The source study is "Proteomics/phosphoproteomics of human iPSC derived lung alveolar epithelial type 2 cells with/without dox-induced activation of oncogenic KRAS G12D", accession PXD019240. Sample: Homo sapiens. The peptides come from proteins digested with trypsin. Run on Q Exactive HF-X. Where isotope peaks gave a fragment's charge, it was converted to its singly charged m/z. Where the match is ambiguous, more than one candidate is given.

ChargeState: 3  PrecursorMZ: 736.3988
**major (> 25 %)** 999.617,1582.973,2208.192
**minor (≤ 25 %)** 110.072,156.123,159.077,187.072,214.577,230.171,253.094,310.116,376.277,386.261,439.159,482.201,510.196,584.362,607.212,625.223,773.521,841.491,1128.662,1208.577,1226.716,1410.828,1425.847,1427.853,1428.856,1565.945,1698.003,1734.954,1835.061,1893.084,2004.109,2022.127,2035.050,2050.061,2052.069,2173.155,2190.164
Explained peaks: {"y1 +K[TMT6plex]": 376.277, "y4 +QLR": 773.521, "y6 +PE": 999.617, "y7 +E": 1128.662, "y9 +PK[TMT6plex]": 1582.973, "y10 +D": 1698.003, "y11 +H": 1835.061, "b2 +GE": 187.072, "b5 +EGH": 510.196, "b6 +D": 625.223, "b9 +PK[TMT6plex]E": 1208.577, "y9-NH3": 1565.945, "y13-NH3": 2004.109, "b6-H2O": 607.212, "a2": 159.077, "a5": 482.201, "int HD": 253.094, "int GHD": 310.116, "int EGHD": 439.159, "int PK[TMT6plex]E": 584.362, "imm. H": 110.072, "tag ion": 230.171}
Suggested sequence: GEEGHDPK[TMT6plex]EPEQLRK[TMT6plex]
Match probability: 0.99
Bonds covered: 8 of 14
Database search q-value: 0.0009
Protein: Heterogeneous nuclear ribonucleoprotein A3 (HNRNPA3, P51991)
Location: 22-36
Protein's organism: Homo sapiens
Measured neutral mass: 2206.175 Da
Order not fixed by the main ion series: G1-E2, E3-G4, P7-K8, P10-E11, Q12-R14